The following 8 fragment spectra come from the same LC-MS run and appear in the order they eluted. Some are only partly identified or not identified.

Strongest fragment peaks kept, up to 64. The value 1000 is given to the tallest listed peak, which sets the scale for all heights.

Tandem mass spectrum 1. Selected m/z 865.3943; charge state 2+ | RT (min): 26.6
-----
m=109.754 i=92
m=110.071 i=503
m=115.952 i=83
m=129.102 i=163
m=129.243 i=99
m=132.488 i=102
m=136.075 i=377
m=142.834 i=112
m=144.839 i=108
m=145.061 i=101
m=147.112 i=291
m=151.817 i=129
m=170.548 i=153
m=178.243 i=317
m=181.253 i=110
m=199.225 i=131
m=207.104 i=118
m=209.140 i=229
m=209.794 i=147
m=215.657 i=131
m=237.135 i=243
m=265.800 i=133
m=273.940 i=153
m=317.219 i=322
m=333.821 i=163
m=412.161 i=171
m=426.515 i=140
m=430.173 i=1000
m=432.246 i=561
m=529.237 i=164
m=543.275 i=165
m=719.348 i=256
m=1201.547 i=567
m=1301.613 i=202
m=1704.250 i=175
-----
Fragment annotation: 147.112 (y1+); 317.219 (y3+); 432.246 (y4+); 1201.547 (y10+); 719.348 (y12++); 430.173 (b3+); 529.237 (b4+); 129.102 (y1-H2O+); 543.275 (y5-NH3+); 412.161 (b3-H2O+); 209.140 (int HV-CO); 237.135 (int HV); 110.071 (H immonium); 136.075 (Y immonium)
Call: YEHVNSNYYQN(deam)GIK, probability 90%
Molecular formula: C77H108N20O26 | Order taken from the database: Y1-E2, N5-Q10, G12-I13

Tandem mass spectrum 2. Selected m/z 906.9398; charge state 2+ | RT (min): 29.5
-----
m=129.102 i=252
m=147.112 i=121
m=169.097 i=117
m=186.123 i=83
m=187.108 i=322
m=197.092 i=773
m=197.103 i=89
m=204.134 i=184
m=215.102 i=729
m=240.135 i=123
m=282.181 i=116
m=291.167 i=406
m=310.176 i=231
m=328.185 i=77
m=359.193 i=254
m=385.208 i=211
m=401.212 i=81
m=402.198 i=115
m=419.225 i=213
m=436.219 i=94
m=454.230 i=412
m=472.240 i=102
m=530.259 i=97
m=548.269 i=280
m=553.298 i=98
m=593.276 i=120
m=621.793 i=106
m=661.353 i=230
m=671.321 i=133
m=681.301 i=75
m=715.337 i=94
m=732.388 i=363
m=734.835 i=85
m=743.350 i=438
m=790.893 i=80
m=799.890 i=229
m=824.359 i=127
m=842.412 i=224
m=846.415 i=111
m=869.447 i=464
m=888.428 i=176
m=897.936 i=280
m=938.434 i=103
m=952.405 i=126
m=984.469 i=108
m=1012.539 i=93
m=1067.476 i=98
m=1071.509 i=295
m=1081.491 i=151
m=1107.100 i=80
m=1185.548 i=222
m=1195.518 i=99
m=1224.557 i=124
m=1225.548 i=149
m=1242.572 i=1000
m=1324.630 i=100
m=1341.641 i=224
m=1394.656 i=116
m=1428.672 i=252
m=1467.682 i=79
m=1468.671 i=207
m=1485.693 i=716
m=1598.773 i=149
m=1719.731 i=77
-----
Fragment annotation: 147.112 (y1+); 204.134 (y2+); 291.167 (y3+); 419.225 (y4+); 548.269 (y5+); 661.353 (y6+); 732.388 (y7+); 869.447 (y8+); 984.469 (y9+); 1071.509 (y10+); 1185.548 (y11+); 593.276 (y11++); 1242.572 (y12+); 621.793 (y12++); 1341.641 (y13+); 671.321 (y13++); 1428.672 (y14+); 1485.693 (y15+); 743.350 (y15++); 1598.773 (y16+); 799.890 (y16++); 215.102 (b2+); 328.185 (b3+); 385.208 (b4+); 472.240 (b5+); 1081.491 (b11+); 1394.656 (b14+); 129.102 (y1-H2O+); 186.123 (y2-H2O+); 401.212 (y4-H2O+); 402.198 (y4-NH3+); 530.259 (y5-H2O+); 1224.557 (y12-H2O+); 1225.548 (y12-NH3+); 1467.682 (y15-H2O+); 1468.671 (y15-NH3+); 734.835 (y15-NH3++); 790.893 (y16-H2O++); 197.092 (b2-H2O+); 310.176 (b3-H2O+); 454.230 (b5-H2O+); 553.298 (b6-H2O+); 187.108 (a2+); 897.936 (parent-H2O++); 359.193 (int TIGS)
Call: (ac)-ATIGSVGNSDHALEQSGK, probability 90%
Molecular formula: C74H121N23O30 | Order taken from the database: A1-T2

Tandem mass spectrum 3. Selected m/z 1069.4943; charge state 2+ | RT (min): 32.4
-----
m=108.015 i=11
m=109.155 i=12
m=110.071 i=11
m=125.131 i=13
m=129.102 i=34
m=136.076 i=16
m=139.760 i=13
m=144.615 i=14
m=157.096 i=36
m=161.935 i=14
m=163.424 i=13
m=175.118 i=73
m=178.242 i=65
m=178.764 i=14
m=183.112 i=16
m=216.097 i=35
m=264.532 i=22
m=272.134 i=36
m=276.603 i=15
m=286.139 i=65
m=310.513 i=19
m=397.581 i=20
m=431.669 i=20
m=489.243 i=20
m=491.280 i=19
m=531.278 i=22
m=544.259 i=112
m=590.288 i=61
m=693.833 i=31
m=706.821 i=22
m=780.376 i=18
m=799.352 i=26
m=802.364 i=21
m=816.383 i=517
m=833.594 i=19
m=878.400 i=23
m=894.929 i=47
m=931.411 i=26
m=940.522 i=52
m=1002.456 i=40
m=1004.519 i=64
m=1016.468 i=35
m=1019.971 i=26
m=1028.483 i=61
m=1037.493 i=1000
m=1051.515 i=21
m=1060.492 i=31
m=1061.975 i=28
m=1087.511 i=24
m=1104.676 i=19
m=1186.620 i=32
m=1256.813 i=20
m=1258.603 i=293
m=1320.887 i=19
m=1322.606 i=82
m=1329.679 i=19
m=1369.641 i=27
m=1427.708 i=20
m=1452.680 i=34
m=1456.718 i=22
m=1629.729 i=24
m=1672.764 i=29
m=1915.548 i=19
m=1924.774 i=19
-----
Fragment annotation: 175.118 (y1+); 489.243 (y4+); 590.288 (y5+); 816.383 (y7+); 931.411 (y8+); 1087.511 (y9+); 544.259 (y9++); 693.833 (y12++); 157.096 (b2+); 286.139 (b3+); 1322.606 (b12+); 272.134 (y2-NH3+); 799.352 (y7-NH3+); 1369.641 (y12-NH3+); 1258.603 (b12-CH4SO+); 129.102 (a2+); 1037.493 (parent-CH4SO++); 1060.492 (parent-H2O++); 136.076 (Y immonium)
Call: GVEVGYM(ox)LADRDPETGE(me)NR, probability 85%
Molecular formula: C88H140N26O34S | Order taken from the database: G1-V2, V4-M7, L8-D10, P13-E14, G16-N18

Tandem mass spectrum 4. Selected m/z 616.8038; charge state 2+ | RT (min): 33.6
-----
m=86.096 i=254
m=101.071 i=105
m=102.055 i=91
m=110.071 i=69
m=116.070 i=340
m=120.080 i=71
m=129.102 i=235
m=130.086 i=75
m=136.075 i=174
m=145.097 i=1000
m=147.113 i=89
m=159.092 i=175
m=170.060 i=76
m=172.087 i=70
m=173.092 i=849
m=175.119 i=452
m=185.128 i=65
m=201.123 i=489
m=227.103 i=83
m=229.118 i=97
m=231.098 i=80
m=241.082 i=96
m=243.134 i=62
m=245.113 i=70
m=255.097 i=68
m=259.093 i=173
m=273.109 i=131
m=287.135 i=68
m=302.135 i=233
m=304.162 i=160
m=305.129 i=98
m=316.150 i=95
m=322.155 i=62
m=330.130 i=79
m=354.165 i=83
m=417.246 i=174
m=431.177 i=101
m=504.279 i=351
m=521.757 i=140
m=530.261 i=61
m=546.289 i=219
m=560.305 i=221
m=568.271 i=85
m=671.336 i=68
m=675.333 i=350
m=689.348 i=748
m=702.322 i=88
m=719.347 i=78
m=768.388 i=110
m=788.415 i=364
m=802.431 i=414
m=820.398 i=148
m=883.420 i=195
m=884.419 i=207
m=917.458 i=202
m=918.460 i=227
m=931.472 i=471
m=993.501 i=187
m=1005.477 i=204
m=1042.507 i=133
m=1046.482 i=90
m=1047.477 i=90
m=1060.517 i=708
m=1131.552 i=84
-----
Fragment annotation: 175.119 (y1+); 304.162 (y2+); 417.246 (y3+); 546.289 (y4+); 689.348 (y5+); 802.431 (y6+); 931.472 (y7+); 1060.517 (y8+); 1131.552 (y9+); 173.092 (b2+); 302.135 (b3+); 431.177 (b4+); 287.135 (y2-NH3+); 671.336 (y5-H2O+); 1042.507 (y8-H2O+); 521.757 (y8-H2O++); 145.097 (a2+); 231.098 (int EE-CO); 241.082 (int EE-H2O); 243.134 (int EI); 245.113 (int E(me)E-CO); 255.097 (int E(me)E-H2O); 259.093 (int EE); 273.109 (int E(me)E); 330.130 (int AEE); 86.096 (L/I immonium); 102.055 (E immonium)
Call: TAEEIE(me)ELER, probability 45% / TAEEIEE(me)LER, probability 45%
The site of the modification is ambiguous.

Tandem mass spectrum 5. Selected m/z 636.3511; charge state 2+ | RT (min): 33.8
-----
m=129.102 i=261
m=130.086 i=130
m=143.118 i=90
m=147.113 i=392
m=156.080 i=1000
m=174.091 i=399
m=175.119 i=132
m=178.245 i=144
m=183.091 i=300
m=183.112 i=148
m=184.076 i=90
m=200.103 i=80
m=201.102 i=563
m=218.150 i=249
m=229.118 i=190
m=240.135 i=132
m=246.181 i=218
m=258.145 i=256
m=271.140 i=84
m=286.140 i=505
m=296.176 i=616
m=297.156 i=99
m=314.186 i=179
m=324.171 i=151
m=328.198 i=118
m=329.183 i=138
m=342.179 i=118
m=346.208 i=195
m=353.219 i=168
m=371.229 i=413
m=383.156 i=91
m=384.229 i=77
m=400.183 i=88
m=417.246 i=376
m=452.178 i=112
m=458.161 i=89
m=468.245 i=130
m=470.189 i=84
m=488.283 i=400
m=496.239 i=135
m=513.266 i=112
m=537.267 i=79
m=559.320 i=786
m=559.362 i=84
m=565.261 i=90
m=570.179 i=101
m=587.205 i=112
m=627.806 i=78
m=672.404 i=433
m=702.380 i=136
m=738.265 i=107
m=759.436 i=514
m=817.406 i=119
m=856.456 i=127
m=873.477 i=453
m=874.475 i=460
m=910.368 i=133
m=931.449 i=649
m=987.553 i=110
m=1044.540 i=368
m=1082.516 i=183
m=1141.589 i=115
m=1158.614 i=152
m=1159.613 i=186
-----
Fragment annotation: 147.113 (y1+); 218.150 (y2+); 346.208 (y3+); 417.246 (y4+); 488.283 (y5+); 559.320 (y6+); 672.404 (y7+); 759.436 (y8+); 873.477 (y9+); 1158.614 (y12+); 229.118 (b2+); 286.140 (b3+); 513.266 (b5+); 129.102 (y1-H2O+); 130.086 (y1-NH3+); 328.198 (y3-H2O+); 329.183 (y3-NH3+); 856.456 (y9-NH3+); 1141.589 (y12-NH3+); 496.239 (b5-NH3+); 258.145 (a3+); 271.140 (int AAQ); 342.179 (int AAAQ); 400.183 (int N(deam)GLN); 874.475 (y9+ isotope); 1159.613 (y12+ isotope)
Call: LN(deam)GLNSIAAAQAK, probability 99%
Molecular formula: C54H94N16O19 | Order taken from the database: none

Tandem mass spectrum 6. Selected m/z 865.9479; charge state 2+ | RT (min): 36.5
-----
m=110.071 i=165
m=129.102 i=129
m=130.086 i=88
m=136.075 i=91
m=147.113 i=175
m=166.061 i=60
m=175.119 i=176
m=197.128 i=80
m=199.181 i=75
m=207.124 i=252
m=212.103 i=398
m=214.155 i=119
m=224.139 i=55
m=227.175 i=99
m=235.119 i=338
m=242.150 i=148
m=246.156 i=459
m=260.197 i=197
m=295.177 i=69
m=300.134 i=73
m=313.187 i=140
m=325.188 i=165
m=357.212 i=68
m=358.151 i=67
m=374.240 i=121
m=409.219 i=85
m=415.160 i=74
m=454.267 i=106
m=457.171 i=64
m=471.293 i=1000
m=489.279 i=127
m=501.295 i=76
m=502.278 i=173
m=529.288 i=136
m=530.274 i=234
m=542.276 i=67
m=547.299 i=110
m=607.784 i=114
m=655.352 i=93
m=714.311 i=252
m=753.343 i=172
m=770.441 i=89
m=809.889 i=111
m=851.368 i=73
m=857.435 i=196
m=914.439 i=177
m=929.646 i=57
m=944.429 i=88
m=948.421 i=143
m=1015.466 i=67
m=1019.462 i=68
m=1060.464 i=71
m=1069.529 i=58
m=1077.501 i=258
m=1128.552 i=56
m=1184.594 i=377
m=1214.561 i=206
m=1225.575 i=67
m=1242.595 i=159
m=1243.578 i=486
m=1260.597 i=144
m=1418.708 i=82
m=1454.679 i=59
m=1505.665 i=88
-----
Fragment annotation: 147.113 (y1+); 260.197 (y2+); 374.240 (y3+); 471.293 (y4+); 770.441 (y7+); 1184.594 (y10+); 1418.708 (y12+); 242.150 (b2+); 313.187 (b3+); 547.299 (b5+); 1260.597 (b11+); 129.102 (y1-H2O+); 130.086 (y1-NH3+); 357.212 (y3-NH3+); 454.267 (y4-NH3+); 1069.529 (y9-H2O+); 224.139 (b2-H2O+); 295.177 (b3-H2O+); 529.288 (b5-H2O+); 530.274 (b5-NH3+); 944.429 (b8-NH3+); 1015.466 (b9-NH3+); 1128.552 (b10-NH3+); 1242.595 (b11-H2O+); 1243.578 (b11-NH3+); 1454.679 (b13-NH3+); 214.155 (a2+); 857.435 (parent-NH3++); 207.124 (int PH-CO); 212.103 (int PN); 235.119 (int PH); 300.134 (int PW(ox)); 325.188 (int PNL); 415.160 (int PW(ox)D); 714.311 (int PW(ox)DALD); 110.071 (H immonium)
Call: QLAPHPW(ox)DALDPNLK, probability 70%

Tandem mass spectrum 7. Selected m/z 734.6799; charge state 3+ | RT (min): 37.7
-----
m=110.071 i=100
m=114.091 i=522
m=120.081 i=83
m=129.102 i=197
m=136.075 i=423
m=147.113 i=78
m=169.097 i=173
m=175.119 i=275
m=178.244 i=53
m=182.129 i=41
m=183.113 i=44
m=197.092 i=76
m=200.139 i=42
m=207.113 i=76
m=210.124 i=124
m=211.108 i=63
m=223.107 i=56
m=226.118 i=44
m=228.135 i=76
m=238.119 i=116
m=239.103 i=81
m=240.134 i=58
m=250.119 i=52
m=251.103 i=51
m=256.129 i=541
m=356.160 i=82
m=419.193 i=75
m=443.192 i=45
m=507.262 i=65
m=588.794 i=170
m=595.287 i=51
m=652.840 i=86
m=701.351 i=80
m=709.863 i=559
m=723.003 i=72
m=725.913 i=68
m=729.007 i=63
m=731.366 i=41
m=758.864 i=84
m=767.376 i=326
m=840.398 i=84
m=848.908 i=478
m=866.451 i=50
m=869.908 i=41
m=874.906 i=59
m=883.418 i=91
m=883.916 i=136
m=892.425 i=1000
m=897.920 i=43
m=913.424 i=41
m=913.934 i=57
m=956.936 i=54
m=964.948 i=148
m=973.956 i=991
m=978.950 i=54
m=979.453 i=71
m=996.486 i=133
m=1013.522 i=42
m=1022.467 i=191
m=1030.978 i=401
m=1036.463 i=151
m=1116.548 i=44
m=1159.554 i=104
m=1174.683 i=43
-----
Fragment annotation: no ion series assigned
Call: no confident match

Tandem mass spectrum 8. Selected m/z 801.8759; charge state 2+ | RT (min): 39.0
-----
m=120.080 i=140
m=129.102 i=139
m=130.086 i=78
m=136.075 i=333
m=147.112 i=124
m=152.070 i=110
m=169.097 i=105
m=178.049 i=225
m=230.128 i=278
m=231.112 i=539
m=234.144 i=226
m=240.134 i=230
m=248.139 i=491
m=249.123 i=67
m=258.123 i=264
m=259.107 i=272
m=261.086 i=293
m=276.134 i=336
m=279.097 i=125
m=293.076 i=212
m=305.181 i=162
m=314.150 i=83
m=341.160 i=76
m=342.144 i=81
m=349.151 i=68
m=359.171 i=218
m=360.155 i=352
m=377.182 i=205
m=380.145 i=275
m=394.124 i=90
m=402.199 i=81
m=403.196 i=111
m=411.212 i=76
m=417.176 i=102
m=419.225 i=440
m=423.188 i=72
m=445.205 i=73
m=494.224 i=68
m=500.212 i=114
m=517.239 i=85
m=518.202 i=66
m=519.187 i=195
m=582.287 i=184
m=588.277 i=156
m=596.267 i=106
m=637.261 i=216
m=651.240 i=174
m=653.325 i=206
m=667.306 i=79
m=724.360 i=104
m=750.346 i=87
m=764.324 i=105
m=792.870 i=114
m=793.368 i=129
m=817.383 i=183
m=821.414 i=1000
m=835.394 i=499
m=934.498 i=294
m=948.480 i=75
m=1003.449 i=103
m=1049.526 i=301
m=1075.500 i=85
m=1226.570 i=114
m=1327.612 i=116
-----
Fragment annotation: no ion series assigned
Call: unknown

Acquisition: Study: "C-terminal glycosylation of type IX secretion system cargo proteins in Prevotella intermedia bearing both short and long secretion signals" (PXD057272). Species of origin: Prevotella intermedia ATCC 25611 = DSM 20706. Recorded for this sample: strain: ATCC 25611; medium: brain-heart infusion and tryptic soy broth with hemin, vitamin K and cysteine; time: 24 h growth. Digestion of the proteins employed trypsin. The data come from Orbitrap Fusion Lumos.